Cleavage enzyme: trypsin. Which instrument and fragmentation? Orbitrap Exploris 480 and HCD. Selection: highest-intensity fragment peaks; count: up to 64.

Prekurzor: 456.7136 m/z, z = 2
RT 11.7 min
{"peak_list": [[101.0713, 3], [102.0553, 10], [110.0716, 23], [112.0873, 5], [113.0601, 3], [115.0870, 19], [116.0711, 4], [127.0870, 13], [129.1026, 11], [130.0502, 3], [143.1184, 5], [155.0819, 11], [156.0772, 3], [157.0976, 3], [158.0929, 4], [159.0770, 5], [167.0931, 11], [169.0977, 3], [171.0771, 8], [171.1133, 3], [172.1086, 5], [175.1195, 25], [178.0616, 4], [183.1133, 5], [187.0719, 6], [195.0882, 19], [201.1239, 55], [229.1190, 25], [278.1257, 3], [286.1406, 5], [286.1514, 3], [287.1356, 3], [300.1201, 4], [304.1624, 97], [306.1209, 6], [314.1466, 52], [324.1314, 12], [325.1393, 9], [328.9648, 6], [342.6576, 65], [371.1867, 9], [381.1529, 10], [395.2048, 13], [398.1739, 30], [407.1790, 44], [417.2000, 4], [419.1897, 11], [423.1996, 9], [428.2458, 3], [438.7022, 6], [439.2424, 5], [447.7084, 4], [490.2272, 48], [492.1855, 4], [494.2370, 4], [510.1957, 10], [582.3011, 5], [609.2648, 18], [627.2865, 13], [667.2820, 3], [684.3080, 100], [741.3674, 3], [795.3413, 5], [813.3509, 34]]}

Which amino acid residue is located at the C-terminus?
Arginine, written R.

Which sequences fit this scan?
* VEGHADER - firm, 99%

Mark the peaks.
* 175.1195 = y1
* 304.1624 = y2
* 419.1897 = y3
* 490.2272 = y4
* 627.2865 = y5
* 314.1466 = y5^2
* 684.3080 = y6
* 342.6576 = y6^2
* 813.3509 = y7
* 407.1790 = y7^2
* 229.1190 = b2
* 286.1406 = b3
* 423.1996 = b4
* 494.2370 = b5
* 609.2648 = b6
* 158.0929 = y1-NH3
* 286.1514 = y2-H2O
* 287.1356 = y2-NH3
* 667.2820 = y6-NH3
* 795.3413 = y7-H2O
* 398.1739 = y7-H2O^2
* 201.1239 = a2
* 395.2048 = a4
* 447.7084 = p-H2O^2
* 159.0770 = internal EG-CO
* 167.0931 = internal GH-CO
* 187.0719 = internal EG
* 195.0882 = internal GH
* 306.1209 = internal EGH-H2O
* 324.1314 = internal EGH
* 381.1529 = internal GHAD
* 102.0553 = imm(E)
* 110.0716 = imm(H)
* 112.0873 = imm(R-NH3)